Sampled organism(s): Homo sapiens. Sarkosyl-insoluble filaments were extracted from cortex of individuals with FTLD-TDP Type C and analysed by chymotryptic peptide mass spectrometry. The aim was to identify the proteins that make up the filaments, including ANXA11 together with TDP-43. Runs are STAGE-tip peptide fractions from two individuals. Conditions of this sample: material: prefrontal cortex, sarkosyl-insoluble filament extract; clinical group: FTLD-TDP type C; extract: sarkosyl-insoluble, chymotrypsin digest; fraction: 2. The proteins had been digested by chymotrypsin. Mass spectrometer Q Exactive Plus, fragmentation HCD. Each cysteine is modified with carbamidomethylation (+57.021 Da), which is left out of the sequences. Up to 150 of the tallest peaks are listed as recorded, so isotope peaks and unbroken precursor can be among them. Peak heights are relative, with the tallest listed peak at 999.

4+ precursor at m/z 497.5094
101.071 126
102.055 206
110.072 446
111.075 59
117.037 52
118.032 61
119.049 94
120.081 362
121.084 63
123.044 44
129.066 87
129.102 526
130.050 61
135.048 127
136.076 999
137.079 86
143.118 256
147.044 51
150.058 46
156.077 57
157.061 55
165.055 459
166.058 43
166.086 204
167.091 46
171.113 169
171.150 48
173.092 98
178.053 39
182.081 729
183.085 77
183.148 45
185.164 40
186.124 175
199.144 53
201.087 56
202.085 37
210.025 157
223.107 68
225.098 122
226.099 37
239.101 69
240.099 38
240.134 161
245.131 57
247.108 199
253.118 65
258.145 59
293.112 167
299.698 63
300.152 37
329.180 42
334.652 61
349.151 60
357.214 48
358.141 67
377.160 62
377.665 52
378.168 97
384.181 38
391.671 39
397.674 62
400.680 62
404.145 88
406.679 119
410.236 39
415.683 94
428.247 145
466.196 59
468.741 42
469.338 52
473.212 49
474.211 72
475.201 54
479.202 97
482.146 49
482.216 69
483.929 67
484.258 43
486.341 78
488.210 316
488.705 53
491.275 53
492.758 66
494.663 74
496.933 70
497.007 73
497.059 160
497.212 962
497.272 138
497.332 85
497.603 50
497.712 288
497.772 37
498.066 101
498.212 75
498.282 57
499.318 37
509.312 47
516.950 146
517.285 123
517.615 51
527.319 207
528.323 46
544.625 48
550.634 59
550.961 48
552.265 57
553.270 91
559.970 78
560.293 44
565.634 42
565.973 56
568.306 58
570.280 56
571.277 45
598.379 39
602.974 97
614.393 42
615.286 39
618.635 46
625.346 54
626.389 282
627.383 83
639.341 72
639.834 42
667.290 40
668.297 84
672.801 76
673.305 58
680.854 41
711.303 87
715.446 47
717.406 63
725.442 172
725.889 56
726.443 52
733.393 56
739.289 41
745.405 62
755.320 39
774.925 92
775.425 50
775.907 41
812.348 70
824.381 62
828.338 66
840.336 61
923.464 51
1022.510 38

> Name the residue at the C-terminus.
Tyrosine, symbol Y.

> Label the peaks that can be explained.
182.081 = y1, 171.113 = b2, 300.152 = b3, 428.247 = b4, 527.319 = b5, 626.389 = b6, 725.442 = b7, 717.406 = b13^2, 774.925 = b14^2, 516.950 = b14^3, 559.970 = b15^3, 293.112 = y2-17, 672.801 = y11-17^2, 410.236 = b4-18, 509.312 = b5-18, 143.118 = a2, 329.180 = AEK internal, 357.214 = EKV internal, 101.071 = immonium Q, 102.055 = immonium E, 110.072 = immonium H, 136.076 = immonium Y, 111.075 = immonium H iso1, 137.079 = immonium Y iso1, 183.085 = y1 iso1, 517.285 = b14^3 iso1, 517.615 = b14^3 iso2, 528.323 = b5 iso1, 673.305 = y11-17^2 iso1, 726.443 = b7 iso1, 775.425 = b14^2 iso1

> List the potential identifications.
VAEKVVVITKHNDDEQY - 0.99

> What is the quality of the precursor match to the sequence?
Theoretical m/z = 497.5087, thus error = +1.3 ppm.

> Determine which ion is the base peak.
m/z 136.076 is immonium Y: the immonium ion of tyrosine.